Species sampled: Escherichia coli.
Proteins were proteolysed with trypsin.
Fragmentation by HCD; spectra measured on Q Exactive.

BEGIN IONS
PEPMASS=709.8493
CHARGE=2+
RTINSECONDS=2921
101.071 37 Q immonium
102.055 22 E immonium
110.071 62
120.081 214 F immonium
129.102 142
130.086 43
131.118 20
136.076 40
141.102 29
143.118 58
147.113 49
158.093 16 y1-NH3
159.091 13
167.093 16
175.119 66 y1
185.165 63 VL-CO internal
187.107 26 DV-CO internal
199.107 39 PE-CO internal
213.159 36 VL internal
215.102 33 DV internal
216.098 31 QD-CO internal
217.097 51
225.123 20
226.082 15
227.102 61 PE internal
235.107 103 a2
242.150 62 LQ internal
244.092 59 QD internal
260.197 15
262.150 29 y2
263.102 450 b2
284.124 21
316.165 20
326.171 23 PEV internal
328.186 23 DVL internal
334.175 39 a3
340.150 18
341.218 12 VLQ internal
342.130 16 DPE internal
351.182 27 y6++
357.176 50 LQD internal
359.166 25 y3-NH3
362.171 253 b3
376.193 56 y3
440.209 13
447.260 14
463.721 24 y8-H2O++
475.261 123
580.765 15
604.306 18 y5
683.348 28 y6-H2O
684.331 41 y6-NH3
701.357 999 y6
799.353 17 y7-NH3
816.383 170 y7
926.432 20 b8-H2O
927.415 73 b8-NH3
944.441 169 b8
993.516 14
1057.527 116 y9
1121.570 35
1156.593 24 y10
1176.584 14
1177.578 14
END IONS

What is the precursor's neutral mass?
Neutral mass: 1417.684 Da; formula: (m/z − 1.00728) × 2.

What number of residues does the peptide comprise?
A total of 12 residues.

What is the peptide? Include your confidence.
FDVLQDPEVNSR
Estimated confidence: 0.99

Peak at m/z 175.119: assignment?
m/z 175.119 is due to y1, that is, the last residue (R), charge 1+.

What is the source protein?
(4S)-4-hydroxy-5-phosphonooxypentane-2,3-dione isomerase (lsrG, P64462), residues 38 to 49.